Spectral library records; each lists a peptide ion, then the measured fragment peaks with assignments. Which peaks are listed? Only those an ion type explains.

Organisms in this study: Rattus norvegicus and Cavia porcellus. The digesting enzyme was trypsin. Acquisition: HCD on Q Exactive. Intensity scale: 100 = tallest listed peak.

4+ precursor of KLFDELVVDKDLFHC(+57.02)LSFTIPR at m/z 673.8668
- 201.125 (11) (internal-LS)
- 235.109 (12) (internal-SF)
- 244.131 (10) (b4-NH3^2+)
- 245.078 (17) (internal-DE)
- 255.147 (27) (y2-NH3)
- 263.105 (24) (internal-FD)
- 272.174 (36) (y2)
- 358.164 (16) (internal-DEL)
- 376.190 (13) (internal-LFD)
- 385.259 (13) (y3)
- 392.148 (25) (internal-FDE)
- 486.312 (23) (y4)
- 504.285 (13) (b4)
- 505.230 (18) (internal-LFDE)
- 565.797 (10) (y9^2+)
- 633.371 (23) (y5)
- 720.410 (100) (y6)
- 729.391 (14) (b6-NH3)
- 746.417 (33) (b6)
- 817.440 (14) (y13^2+)
- 833.496 (47) (y7)
- 845.483 (22) (b7)
- 924.481 (12) (y15^2+)
- 993.527 (53) (y8)
- 1130.586 (37) (y9)
- 1277.657 (19) (y10)
Match confidence: confident, 99%

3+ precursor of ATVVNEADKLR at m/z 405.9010
- 86.097 (100) (Imm-L/I)
- 145.098 (10) (a2)
- 155.082 (8) (b2-H2O)
- 158.094 (7) (y1-NH3)
- 173.094 (6) (b2)
- 175.120 (26) (y1)
- 416.301 (9) (y3)
- 602.367 (11) (y5)
- 845.453 (11) (y7)
Match confidence: confident, 99%

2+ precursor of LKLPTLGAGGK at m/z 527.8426
- 74.061 (7) (Imm-T)
- 84.082 (36) (Imm-K-NH3)
- 86.097 (100) (Imm-L/I)
- 129.103 (94) (y1-H2O)
- 130.087 (12) (y1-NH3)
- 147.114 (13) (y1)
- 242.188 (13) (b2)
- 261.158 (5) (y3)
- 355.273 (7) (b3)
- 389.218 (6) (y5)
- 700.404 (13) (y8)
Match confidence: confident, 99%

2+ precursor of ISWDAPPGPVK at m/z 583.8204
- 84.082 (25) (Imm-K-NH3)
- 86.097 (100) (Imm-L/I)
- 127.087 (4) (internal-PG-CO)
- 129.103 (29) (y1-H2O)
- 130.087 (11) (y1-NH3)
- 141.103 (12) (internal-AP-CO)
- 147.113 (15) (y1)
- 155.082 (5) (internal-PG)
- 159.092 (29) (Imm-W)
- 169.098 (19) (internal-AP)
- 169.134 (6) (internal-PV-CO)
- 173.129 (14) (a2)
- 183.114 (4) (b2-H2O)
- 197.129 (7) (internal-PV)
- 201.124 (10) (b2)
- 389.148 (5) (internal-SWD)
- 497.311 (8) (y5)
- 594.364 (23) (y6)
- 665.400 (9) (y7)
- 780.427 (6) (y8)
Match confidence: confident, 99%

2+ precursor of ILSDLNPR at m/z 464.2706
- 70.066 (17) (Imm-P)
- 86.097 (100) (Imm-L/I)
- 87.056 (3) (Imm-N)
- 88.040 (3) (Imm-D)
- 158.093 (3) (y1-NH3)
- 173.129 (12) (internal-LS-CO)
- 175.120 (10) (y1)
- 199.181 (17) (a2)
- 201.124 (6) (internal-LS)
- 227.176 (3) (b2)
- 255.146 (5) (y2-NH3)
- 272.173 (3) (y2)
- 499.301 (7) (y4)
- 701.360 (5) (y6)
Match confidence: probable, 95%